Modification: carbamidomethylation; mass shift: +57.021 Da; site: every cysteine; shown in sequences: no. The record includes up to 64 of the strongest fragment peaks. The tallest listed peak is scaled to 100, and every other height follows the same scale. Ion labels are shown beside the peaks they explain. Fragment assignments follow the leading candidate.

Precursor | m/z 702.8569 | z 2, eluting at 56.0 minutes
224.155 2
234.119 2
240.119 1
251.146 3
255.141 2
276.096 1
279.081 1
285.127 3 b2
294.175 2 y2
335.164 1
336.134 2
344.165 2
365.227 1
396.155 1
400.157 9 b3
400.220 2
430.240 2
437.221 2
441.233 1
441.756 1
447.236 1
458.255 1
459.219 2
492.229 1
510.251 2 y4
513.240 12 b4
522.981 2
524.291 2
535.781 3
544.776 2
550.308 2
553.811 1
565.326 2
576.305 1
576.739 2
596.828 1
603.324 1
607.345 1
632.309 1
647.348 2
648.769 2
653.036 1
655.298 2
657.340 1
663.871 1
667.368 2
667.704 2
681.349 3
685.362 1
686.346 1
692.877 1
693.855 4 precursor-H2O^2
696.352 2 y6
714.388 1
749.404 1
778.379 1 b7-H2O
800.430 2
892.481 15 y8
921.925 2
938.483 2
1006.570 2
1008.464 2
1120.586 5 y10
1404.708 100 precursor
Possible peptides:
  HFDIPVSVDTFK (very likely, 90%)
Formula: C66H97N15O19
Calculated monoisotopic mass: 1403.7085 Da
Mass error: -6.6 ppm
Explained intensity: 63%
Bonds covered: 6 of 11
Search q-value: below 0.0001
Measured neutral mass: 1403.699 Da
Order not fixed by the main ion series: H1-F2, P5-V6, S7-V8, D9-T10, F11-K12

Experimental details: Peptides were produced with trypsin as the protease.